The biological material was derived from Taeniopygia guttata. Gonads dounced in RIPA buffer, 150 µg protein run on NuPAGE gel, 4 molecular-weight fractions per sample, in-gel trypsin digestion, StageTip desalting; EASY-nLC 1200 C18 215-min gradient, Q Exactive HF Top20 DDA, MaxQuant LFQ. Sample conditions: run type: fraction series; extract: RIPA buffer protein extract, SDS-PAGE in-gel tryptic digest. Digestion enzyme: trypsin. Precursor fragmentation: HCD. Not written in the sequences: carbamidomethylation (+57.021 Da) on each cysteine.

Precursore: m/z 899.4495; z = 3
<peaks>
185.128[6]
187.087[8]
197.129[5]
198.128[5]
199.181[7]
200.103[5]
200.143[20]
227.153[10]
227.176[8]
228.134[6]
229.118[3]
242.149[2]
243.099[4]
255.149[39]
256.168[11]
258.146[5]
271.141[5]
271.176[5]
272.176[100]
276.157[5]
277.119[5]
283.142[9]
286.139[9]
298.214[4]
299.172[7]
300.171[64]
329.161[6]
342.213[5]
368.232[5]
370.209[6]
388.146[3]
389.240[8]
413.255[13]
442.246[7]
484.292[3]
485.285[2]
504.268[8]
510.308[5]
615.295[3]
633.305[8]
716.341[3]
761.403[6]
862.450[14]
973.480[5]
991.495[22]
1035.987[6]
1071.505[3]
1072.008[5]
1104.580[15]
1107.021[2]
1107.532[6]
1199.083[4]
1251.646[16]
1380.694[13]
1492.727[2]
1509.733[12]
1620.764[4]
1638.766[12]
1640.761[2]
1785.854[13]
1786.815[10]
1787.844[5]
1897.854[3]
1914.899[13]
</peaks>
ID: WLLAAAGVEFEEEFIETKEDLEK
Posterior probability: 0.99
Modifications: none
Elemental formula: C124H186N26O41
Precursor mass error: -0.1 ppm
Matched intensity: 74%
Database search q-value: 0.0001
Measured neutral mass: 2695.327 Da
Order taken from the database: W1-L2, G7-V8, E22-K23
Interpreted peaks:
185.13  LA internal
199.18  LL-CO internal
200.10  AAG internal
227.18  LL internal
228.13  AGV internal
229.12  VE internal
256.17  LAA internal
258.15  y2-H2O
271.14  AAAG internal
272.18  a2
276.16  y2
277.12  EF internal
286.14  GVE internal
298.21  LLA internal
299.17  AAGV internal
300.17  b2
389.24  y3
413.26  b3
484.29  b4
504.27  y4
615.30  y5-H2O
633.31  y5
761.40  y6
862.45  y7
973.48  y8-H2O
991.50  y8
1035.99  y17(2+)
1071.51  y18(2+)
1072.01  y18(2+)+i
1104.58  y9
1107.02  y19(2+)
1107.53  y19(2+)+i
1199.08  y21(2+)
1251.65  y10
1380.69  y11
1492.73  y12-NH3
1509.73  y12
1620.76  y13-H2O
1638.77  y13
1785.85  y14
1897.85  y15-NH3
1914.90  y15